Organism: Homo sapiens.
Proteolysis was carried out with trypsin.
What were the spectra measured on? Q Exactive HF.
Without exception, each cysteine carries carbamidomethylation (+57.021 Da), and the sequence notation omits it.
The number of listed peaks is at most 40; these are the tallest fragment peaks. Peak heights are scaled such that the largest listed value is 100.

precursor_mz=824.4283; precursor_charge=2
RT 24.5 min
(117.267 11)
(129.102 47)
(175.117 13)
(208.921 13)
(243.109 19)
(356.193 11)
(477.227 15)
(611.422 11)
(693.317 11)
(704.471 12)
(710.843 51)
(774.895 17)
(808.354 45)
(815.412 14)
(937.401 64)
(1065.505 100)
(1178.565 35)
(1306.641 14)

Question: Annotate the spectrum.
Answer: y_9 at 1065.505, y_8 at 937.401, y_12++ at 710.843, y_7 at 808.354, y_10 at 1178.565, NQ internal at 243.109, y_13++ at 774.895, y_4 at 477.227, precursor-H2O++ at 815.412, y_11 at 1306.641, y_1 at 175.117, NQL internal at 356.193

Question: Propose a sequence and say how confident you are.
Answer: VKNQLKETTEAACR, 99%

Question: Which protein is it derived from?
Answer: Glutathione S-transferase kappa 1 (GSTK1, Q9Y2Q3), residues 164 to 177.

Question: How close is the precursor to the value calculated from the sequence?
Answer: Against the calculated m/z of 824.4278, the error is +0.6 ppm.

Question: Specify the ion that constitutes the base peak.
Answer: The signal at m/z 1065.505 corresponds to y_9, namely the last 9 residues (KETTEAACR), charge 1+.

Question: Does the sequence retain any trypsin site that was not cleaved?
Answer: Number missed: 2, directly after K2 and K6.